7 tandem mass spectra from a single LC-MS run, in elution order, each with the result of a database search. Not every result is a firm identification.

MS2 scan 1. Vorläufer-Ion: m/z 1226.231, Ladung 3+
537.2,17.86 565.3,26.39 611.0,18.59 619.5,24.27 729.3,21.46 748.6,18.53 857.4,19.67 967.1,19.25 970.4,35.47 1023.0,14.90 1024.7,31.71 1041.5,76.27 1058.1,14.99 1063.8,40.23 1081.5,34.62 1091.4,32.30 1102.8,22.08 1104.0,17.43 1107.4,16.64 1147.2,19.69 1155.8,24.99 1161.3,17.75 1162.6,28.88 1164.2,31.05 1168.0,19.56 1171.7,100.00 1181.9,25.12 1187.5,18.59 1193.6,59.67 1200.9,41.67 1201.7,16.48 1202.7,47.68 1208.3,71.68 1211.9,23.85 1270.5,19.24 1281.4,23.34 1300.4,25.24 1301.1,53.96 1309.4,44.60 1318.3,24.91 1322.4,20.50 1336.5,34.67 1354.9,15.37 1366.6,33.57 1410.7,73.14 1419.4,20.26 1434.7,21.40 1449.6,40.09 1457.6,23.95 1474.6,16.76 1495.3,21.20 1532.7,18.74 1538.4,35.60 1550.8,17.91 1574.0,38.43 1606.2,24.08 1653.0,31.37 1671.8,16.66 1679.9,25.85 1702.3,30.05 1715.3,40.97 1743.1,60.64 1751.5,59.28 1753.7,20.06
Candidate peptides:
  RGNNS[+79.9663]AVGSNADLTIEEDEEEEPVALQQAQQVR (confidence 0.60)
  RGNNSAVGS[+79.9663]NADLTIEEDEEEEPVALQQAQQVR (confidence 0.35)
Same sequence; the site is what is uncertain.
Matched peaks, assuming the first:
537.2,17.86(n/a) 565.3,26.39(n/a) 611.0,18.59(n/a) 619.5,24.27(y11^2 or b13-H3PO4^2) 729.3,21.46(y6) 748.6,18.53(y13^2) 857.4,19.67(y7) 967.1,19.25(n/a) 970.4,35.47(y8) 1023.0,14.90(n/a) 1024.7,31.71(n/a) 1041.5,76.27(y9) 1058.1,14.99(n/a) 1063.8,40.23(y18^2) 1081.5,34.62(n/a) 1091.4,32.30(b20^2) 1102.8,22.08(n/a) 1104.0,17.43(n/a) 1107.4,16.64(b21-H3PO4^2) 1147.2,19.69(n/a) 1155.8,24.99(b21^2) 1161.3,17.75(n/a) 1162.6,28.88(n/a) 1164.2,31.05(n/a) 1168.0,19.56(n/a) 1171.7,100.00(n/a) 1181.9,25.12(n/a) 1187.5,18.59(n/a) 1193.6,59.67(precursor-H3PO4^3) 1200.9,41.67(n/a) 1201.7,16.48(n/a) 1202.7,47.68(n/a) 1208.3,71.68(n/a) 1211.9,23.85(n/a) 1270.5,19.24(n/a) 1281.4,23.34(n/a) 1300.4,25.24(n/a) 1301.1,53.96(n/a) 1309.4,44.60(n/a) 1318.3,24.91(b24^2 or b13-H2O) 1322.4,20.50(n/a) 1336.5,34.67(b13) 1354.9,15.37(n/a) 1366.6,33.57(y12) 1410.7,73.14(b26^2) 1419.4,20.26(b14-H2O) 1434.7,21.40(n/a) 1449.6,40.09(y26^2) 1457.6,23.95(n/a) 1474.6,16.76(b27^2) 1495.3,21.20(n/a) 1532.7,18.74(b15-H2O) 1538.4,35.60(b28^2) 1550.8,17.91(b15) 1574.0,38.43(b29^2) 1606.2,24.08(n/a) 1653.0,31.37(n/a) 1671.8,16.66(n/a) 1679.9,25.85(n/a) 1702.3,30.05(b31^2) 1715.3,40.97(n/a) 1743.1,60.64(n/a) 1751.5,59.28(b32^2) 1753.7,20.06(y15)

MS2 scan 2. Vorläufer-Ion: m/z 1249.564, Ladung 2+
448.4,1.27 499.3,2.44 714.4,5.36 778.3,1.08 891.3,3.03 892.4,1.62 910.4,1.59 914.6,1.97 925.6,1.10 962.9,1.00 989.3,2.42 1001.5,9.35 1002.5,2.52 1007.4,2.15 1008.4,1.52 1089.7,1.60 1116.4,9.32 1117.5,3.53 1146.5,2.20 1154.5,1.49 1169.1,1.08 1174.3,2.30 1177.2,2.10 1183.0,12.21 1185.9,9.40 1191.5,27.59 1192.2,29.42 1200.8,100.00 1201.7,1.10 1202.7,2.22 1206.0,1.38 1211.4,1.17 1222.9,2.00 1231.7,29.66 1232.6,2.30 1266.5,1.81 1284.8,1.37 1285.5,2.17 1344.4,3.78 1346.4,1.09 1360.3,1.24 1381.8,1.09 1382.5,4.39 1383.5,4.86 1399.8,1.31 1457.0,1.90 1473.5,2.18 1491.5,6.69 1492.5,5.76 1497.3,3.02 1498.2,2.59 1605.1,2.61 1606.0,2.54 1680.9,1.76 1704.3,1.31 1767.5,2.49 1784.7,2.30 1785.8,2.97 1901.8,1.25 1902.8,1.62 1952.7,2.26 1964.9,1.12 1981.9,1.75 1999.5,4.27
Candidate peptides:
  KYSS[+79.9663]C[+57.0215]STIFLDDSTVSQPNLR (confidence 0.40)
  KYS[+79.9663]SC[+57.0215]STIFLDDSTVSQPNLR (confidence 0.30)
  KYSSC[+57.0215]S[+79.9663]TIFLDDSTVSQPNLR (confidence 0.20)
  KYSSC[+57.0215]ST[+79.9663]IFLDDSTVSQPNLR (confidence 0.05)
Same sequence; the site is what is uncertain.
Matched peaks, assuming the first:
448.4,1.27(n/a) 499.3,2.44(y4) 714.4,5.36(y6) 778.3,1.08(n/a) 891.3,3.03(n/a) 892.4,1.62(n/a) 910.4,1.59(n/a) 914.6,1.97(n/a) 925.6,1.10(n/a) 962.9,1.00(n/a) 989.3,2.42(b8-H2O) 1001.5,9.35(y9) 1002.5,2.52(y9 isotope) 1007.4,2.15(b8) 1008.4,1.52(b8 isotope) 1089.7,1.60(n/a) 1116.4,9.32(y10) 1117.5,3.53(y10 isotope) 1146.5,2.20(n/a) 1154.5,1.49(n/a) 1169.1,1.08(n/a) 1174.3,2.30(n/a) 1177.2,2.10(n/a) 1183.0,12.21(n/a) 1185.9,9.40(y20^2) 1191.5,27.59(n/a) 1192.2,29.42(n/a) 1200.8,100.00(precursor-H3PO4^2) 1201.7,1.10(n/a) 1202.7,2.22(n/a) 1206.0,1.38(n/a) 1211.4,1.17(n/a) 1222.9,2.00(n/a) 1231.7,29.66(y11) 1232.6,2.30(y11 isotope) 1266.5,1.81(n/a) 1284.8,1.37(n/a) 1285.5,2.17(n/a) 1344.4,3.78(y12) 1346.4,1.09(n/a) 1360.3,1.24(n/a) 1381.8,1.09(n/a) 1382.5,4.39(b11) 1383.5,4.86(n/a) 1399.8,1.31(n/a) 1457.0,1.90(n/a) 1473.5,2.18(y13-H2O) 1491.5,6.69(y13) 1492.5,5.76(y13 isotope) 1497.3,3.02(b12) 1498.2,2.59(b12 isotope) 1605.1,2.61(n/a) 1606.0,2.54(n/a) 1680.9,1.76(n/a) 1704.3,1.31(n/a) 1767.5,2.49(b15-NH3) 1784.7,2.30(b15) 1785.8,2.97(b15 isotope) 1901.8,1.25(b17-H3PO4) 1902.8,1.62(b17-H3PO4 isotope) 1952.7,2.26(y17) 1964.9,1.12(n/a) 1981.9,1.75(n/a) 1999.5,4.27(b17)

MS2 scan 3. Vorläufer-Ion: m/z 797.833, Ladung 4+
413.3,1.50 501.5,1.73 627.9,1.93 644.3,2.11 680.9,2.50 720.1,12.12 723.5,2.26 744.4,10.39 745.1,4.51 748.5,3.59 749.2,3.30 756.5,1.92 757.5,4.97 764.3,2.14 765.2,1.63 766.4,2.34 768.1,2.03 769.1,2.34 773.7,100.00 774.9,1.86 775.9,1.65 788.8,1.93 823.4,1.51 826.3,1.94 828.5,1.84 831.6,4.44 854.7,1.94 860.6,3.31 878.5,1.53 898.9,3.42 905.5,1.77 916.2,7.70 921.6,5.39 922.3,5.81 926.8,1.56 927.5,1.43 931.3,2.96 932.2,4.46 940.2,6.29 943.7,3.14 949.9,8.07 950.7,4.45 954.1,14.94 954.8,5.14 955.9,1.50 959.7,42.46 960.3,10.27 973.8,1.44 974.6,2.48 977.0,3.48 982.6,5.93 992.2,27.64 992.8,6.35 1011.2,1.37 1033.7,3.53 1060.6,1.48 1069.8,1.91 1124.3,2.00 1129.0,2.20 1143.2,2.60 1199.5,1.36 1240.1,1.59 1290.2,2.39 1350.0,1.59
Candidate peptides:
  TLLS[+79.9663]DTETEC[+57.0215]GC[+57.0215]DDSKTDIS[+79.9663]WLKEPK (confidence 0.15)
  T[+79.9663]LLSDTETEC[+57.0215]GC[+57.0215]DDSKTDIS[+79.9663]WLKEPK (confidence 0.15)
  T[+79.9663]LLS[+79.9663]DTETEC[+57.0215]GC[+57.0215]DDSKTDISWLKEPK (confidence 0.10)
  TLLS[+79.9663]DTETEC[+57.0215]GC[+57.0215]DDS[+79.9663]KTDISWLKEPK (confidence 0.05)
Same sequence; the site is what is uncertain.
Matched peaks, assuming the first:
413.3,1.50(n/a) 501.5,1.73(n/a) 627.9,1.93(n/a) 644.3,2.11(n/a) 680.9,2.50(n/a) 720.1,12.12(n/a) 723.5,2.26(n/a) 744.4,10.39(y18-H2O^3 or y18-NH3^3) 745.1,4.51(n/a) 748.5,3.59(n/a) 749.2,3.30(n/a) 756.5,1.92(n/a) 757.5,4.97(n/a) 764.3,2.14(n/a) 765.2,1.63(n/a) 766.4,2.34(n/a) 768.1,2.03(n/a) 769.1,2.34(n/a) 773.7,100.00(precursor-H3PO4^4) 774.9,1.86(n/a) 775.9,1.65(n/a) 788.8,1.93(n/a) 823.4,1.51(n/a) 826.3,1.94(n/a) 828.5,1.84(n/a) 831.6,4.44(n/a) 854.7,1.94(n/a) 860.6,3.31(n/a) 878.5,1.53(n/a) 898.9,3.42(n/a) 905.5,1.77(n/a) 916.2,7.70(n/a) 921.6,5.39(n/a) 922.3,5.81(n/a) 926.8,1.56(n/a) 927.5,1.43(n/a) 931.3,2.96(n/a) 932.2,4.46(n/a) 940.2,6.29(n/a) 943.7,3.14(n/a) 949.9,8.07(b24-H3PO4^3) 950.7,4.45(n/a) 954.1,14.94(n/a) 954.8,5.14(n/a) 955.9,1.50(n/a) 959.7,42.46(y24-H3PO4^3) 960.3,10.27(n/a) 973.8,1.44(n/a) 974.6,2.48(n/a) 977.0,3.48(n/a) 982.6,5.93(y8-H3PO4) 992.2,27.64(y24^3) 992.8,6.35(n/a) 1011.2,1.37(n/a) 1033.7,3.53(n/a) 1060.6,1.48(n/a) 1069.8,1.91(n/a) 1124.3,2.00(n/a) 1129.0,2.20(n/a) 1143.2,2.60(n/a) 1199.5,1.36(n/a) 1240.1,1.59(n/a) 1290.2,2.39(y21^2) 1350.0,1.59(n/a)

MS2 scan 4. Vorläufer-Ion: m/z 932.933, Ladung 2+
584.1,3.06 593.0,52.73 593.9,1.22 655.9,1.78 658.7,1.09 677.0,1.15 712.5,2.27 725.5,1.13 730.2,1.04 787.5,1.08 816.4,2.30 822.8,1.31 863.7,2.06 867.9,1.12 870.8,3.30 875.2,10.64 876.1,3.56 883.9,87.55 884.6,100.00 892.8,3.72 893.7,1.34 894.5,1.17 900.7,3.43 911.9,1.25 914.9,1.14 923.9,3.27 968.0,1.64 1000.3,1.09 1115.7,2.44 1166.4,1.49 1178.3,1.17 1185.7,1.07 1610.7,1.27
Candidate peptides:
  [+42.0106]-ATEIGS[+79.9663]PPRFFHMPR (confidence 0.90)
Matched peaks:
584.1,3.06(n/a) 593.0,52.73(y9^2) 593.9,1.22(n/a) 655.9,1.78(n/a) 658.7,1.09(n/a) 677.0,1.15(n/a) 712.5,2.27(y12-H3PO4^2) 725.5,1.13(n/a) 730.2,1.04(n/a) 787.5,1.08(n/a) 816.4,2.30(y6-H2O) 822.8,1.31(n/a) 863.7,2.06(n/a) 867.9,1.12(n/a) 870.8,3.30(n/a) 875.2,10.64(b8) 876.1,3.56(b8 isotope) 883.9,87.55(precursor-H3PO4^2) 884.6,100.00(n/a) 892.8,3.72(n/a) 893.7,1.34(n/a) 894.5,1.17(n/a) 900.7,3.43(n/a) 911.9,1.25(n/a) 914.9,1.14(n/a) 923.9,3.27(precursor-H2O^2) 968.0,1.64(n/a) 1000.3,1.09(n/a) 1115.7,2.44(n/a) 1166.4,1.49(n/a) 1178.3,1.17(n/a) 1185.7,1.07(n/a) 1610.7,1.27(n/a)

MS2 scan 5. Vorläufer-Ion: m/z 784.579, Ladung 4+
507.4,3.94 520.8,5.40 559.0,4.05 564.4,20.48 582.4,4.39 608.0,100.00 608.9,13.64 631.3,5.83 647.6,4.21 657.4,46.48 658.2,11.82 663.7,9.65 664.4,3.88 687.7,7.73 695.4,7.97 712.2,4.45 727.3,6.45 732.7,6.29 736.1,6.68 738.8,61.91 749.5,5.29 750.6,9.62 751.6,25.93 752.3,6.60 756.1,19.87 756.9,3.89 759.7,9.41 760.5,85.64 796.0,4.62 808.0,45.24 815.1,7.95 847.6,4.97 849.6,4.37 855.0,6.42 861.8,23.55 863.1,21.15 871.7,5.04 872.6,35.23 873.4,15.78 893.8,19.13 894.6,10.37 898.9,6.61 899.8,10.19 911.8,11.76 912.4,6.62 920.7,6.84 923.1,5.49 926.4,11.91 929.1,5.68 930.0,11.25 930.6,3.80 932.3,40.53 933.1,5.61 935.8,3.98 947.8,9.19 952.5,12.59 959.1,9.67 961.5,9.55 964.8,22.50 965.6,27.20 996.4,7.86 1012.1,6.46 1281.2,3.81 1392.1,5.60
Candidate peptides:
  DQDS[+79.9663]S[+79.9663]DDERALEDWVSSETTALPRPR (confidence 0.99)
Matched peaks:
507.4,3.94(y4-H2O) 520.8,5.40(y9^2) 559.0,4.05(n/a) 564.4,20.48(y10^2) 582.4,4.39(n/a) 608.0,100.00(y11^2) 608.9,13.64(n/a) 631.3,5.83(n/a) 647.6,4.21(n/a) 657.4,46.48(y12^2) 658.2,11.82(n/a) 663.7,9.65(n/a) 664.4,3.88(n/a) 687.7,7.73(n/a) 695.4,7.97(n/a) 712.2,4.45(b12-H3PO4^2) 727.3,6.45(n/a) 732.7,6.29(n/a) 736.1,6.68(n/a) 738.8,61.91(y19^3) 749.5,5.29(n/a) 750.6,9.62(y13^2) 751.6,25.93(n/a) 752.3,6.60(n/a) 756.1,19.87(n/a) 756.9,3.89(n/a) 759.7,9.41(n/a) 760.5,85.64(precursor-H3PO4^4) 796.0,4.62(n/a) 808.0,45.24(y14^2 or b6) 815.1,7.95(n/a) 847.6,4.97(n/a) 849.6,4.37(n/a) 855.0,6.42(n/a) 861.8,23.55(n/a) 863.1,21.15(b14-H3PO4^2) 871.7,5.04(n/a) 872.6,35.23(y15^2) 873.4,15.78(n/a) 893.8,19.13(n/a) 894.6,10.37(n/a) 898.9,6.61(n/a) 899.8,10.19(n/a) 911.8,11.76(b14^2 or y8) 912.4,6.62(n/a) 920.7,6.84(n/a) 923.1,5.49(n/a) 926.4,11.91(y23^3) 929.1,5.68(y16^2) 930.0,11.25(n/a) 930.6,3.80(n/a) 932.3,40.53(y24-H3PO4^3) 933.1,5.61(n/a) 935.8,3.98(n/a) 947.8,9.19(n/a) 952.5,12.59(b15-H2O^2) 959.1,9.67(n/a) 961.5,9.55(b15^2) 964.8,22.50(y17^2 or y24^3) 965.6,27.20(n/a) 996.4,7.86(n/a) 1012.1,6.46(n/a) 1281.2,3.81(n/a) 1392.1,5.60(n/a)

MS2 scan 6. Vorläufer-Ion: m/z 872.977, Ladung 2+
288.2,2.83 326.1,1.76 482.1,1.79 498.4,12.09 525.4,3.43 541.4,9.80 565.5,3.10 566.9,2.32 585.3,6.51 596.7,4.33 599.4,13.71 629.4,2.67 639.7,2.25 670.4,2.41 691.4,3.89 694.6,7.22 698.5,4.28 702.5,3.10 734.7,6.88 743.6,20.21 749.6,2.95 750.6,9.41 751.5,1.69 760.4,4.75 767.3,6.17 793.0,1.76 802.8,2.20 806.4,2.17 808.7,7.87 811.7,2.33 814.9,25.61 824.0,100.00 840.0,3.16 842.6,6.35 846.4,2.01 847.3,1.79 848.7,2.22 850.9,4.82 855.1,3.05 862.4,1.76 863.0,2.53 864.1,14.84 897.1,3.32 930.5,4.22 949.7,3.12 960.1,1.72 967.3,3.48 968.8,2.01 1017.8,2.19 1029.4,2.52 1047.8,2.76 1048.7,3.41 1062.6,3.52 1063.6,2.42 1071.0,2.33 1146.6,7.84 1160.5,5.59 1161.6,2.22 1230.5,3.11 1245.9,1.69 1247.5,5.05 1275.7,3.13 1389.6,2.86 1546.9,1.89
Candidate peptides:
  KMPLDLS[+79.9663]PLATPIIR (confidence 0.99)
Matched peaks:
288.2,2.83(y2) 326.1,1.76(n/a) 482.1,1.79(n/a) 498.4,12.09(y4) 525.4,3.43(n/a) 541.4,9.80(n/a) 565.5,3.10(n/a) 566.9,2.32(n/a) 585.3,6.51(b5) 596.7,4.33(n/a) 599.4,13.71(y5) 629.4,2.67(n/a) 639.7,2.25(n/a) 670.4,2.41(n/a) 691.4,3.89(n/a) 694.6,7.22(n/a) 698.5,4.28(b6) 702.5,3.10(n/a) 734.7,6.88(n/a) 743.6,20.21(y13^2) 749.6,2.95(n/a) 750.6,9.41(n/a) 751.5,1.69(n/a) 760.4,4.75(n/a) 767.3,6.17(b7-H3PO4) 793.0,1.76(n/a) 802.8,2.20(n/a) 806.4,2.17(n/a) 808.7,7.87(n/a) 811.7,2.33(n/a) 814.9,25.61(n/a) 824.0,100.00(precursor-H3PO4^2) 840.0,3.16(n/a) 842.6,6.35(n/a) 846.4,2.01(n/a) 847.3,1.79(n/a) 848.7,2.22(n/a) 850.9,4.82(n/a) 855.1,3.05(n/a) 862.4,1.76(n/a) 863.0,2.53(n/a) 864.1,14.84(precursor-H2O^2) 897.1,3.32(n/a) 930.5,4.22(n/a) 949.7,3.12(y9-H3PO4) 960.1,1.72(n/a) 967.3,3.48(n/a) 968.8,2.01(n/a) 1017.8,2.19(n/a) 1029.4,2.52(y9-H2O) 1047.8,2.76(n/a) 1048.7,3.41(b10-H3PO4) 1062.6,3.52(y10-H3PO4) 1063.6,2.42(y10-H3PO4 isotope) 1071.0,2.33(n/a) 1146.6,7.84(b10) 1160.5,5.59(n/a) 1161.6,2.22(n/a) 1230.5,3.11(b11-NH3) 1245.9,1.69(n/a) 1247.5,5.05(b11) 1275.7,3.13(y11) 1389.6,2.86(n/a) 1546.9,1.89(n/a)

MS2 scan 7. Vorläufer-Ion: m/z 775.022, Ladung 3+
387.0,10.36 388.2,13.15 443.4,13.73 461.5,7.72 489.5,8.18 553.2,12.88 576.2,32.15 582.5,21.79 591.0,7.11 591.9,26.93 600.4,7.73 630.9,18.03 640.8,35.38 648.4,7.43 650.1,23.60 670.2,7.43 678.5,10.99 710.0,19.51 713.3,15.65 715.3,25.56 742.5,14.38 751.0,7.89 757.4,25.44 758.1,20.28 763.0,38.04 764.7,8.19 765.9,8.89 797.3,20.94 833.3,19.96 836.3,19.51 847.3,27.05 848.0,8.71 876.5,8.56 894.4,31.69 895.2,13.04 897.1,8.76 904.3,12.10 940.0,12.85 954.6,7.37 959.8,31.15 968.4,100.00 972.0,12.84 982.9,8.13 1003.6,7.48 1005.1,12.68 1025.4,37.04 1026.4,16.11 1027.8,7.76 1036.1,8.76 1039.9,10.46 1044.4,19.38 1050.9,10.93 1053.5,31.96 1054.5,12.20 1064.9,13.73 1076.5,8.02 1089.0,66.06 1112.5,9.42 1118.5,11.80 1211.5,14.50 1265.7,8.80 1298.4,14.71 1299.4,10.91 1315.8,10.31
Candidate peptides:
  RQSSES[+79.9663]DIESVMYTIEAVAK (confidence 0.45)
  RQSS[+79.9663]ESDIESVMYTIEAVAK (confidence 0.25)
  RQS[+79.9663]SESDIESVMYTIEAVAK (confidence 0.25)
Same sequence; the site is what is uncertain.
Matched peaks, assuming the first:
387.0,10.36(n/a) 388.2,13.15(y4) 443.4,13.73(b8-H3PO4^2) 461.5,7.72(n/a) 489.5,8.18(n/a) 553.2,12.88(n/a) 576.2,32.15(n/a) 582.5,21.79(n/a) 591.0,7.11(b10-H2O^2) 591.9,26.93(n/a) 600.4,7.73(b10^2) 630.9,18.03(n/a) 640.8,35.38(b11-H2O^2) 648.4,7.43(n/a) 650.1,23.60(b11^2) 670.2,7.43(n/a) 678.5,10.99(n/a) 710.0,19.51(n/a) 713.3,15.65(y7-H2O) 715.3,25.56(b12^2) 742.5,14.38(precursor-H3PO4^3) 751.0,7.89(n/a) 757.4,25.44(n/a) 758.1,20.28(n/a) 763.0,38.04(n/a) 764.7,8.19(n/a) 765.9,8.89(n/a) 797.3,20.94(n/a) 833.3,19.96(n/a) 836.3,19.51(n/a) 847.3,27.05(b14^2) 848.0,8.71(n/a) 876.5,8.56(y8-H2O) 894.4,31.69(y8) 895.2,13.04(n/a) 897.1,8.76(n/a) 904.3,12.10(b15^2) 940.0,12.85(n/a) 954.6,7.37(n/a) 959.8,31.15(b16-H2O^2 or b16-NH3^2) 968.4,100.00(b16^2) 972.0,12.84(n/a) 982.9,8.13(n/a) 1003.6,7.48(n/a) 1005.1,12.68(n/a) 1025.4,37.04(y9) 1026.4,16.11(y9 isotope) 1027.8,7.76(n/a) 1036.1,8.76(n/a) 1039.9,10.46(b19-H3PO4^2) 1044.4,19.38(b18-H2O^2) 1050.9,10.93(n/a) 1053.5,31.96(b18^2) 1054.5,12.20(n/a) 1064.9,13.73(n/a) 1076.5,8.02(n/a) 1089.0,66.06(b19^2) 1112.5,9.42(b9) 1118.5,11.80(n/a) 1211.5,14.50(y11) 1265.7,8.80(n/a) 1298.4,14.71(b11) 1299.4,10.91(b11 isotope) 1315.8,10.31(n/a)

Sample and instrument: Sampled organism(s): Mus musculus. Sample conditions: run type: fraction series; material: testis; extract: phosphopeptides, SCX-IMAC enrichment; fraction: 8. Protease: trypsin. The instrument in this experiment was LTQ Orbitrap; ions were fragmented by CID. MS2 resolution: low (0.5 m/z tolerance).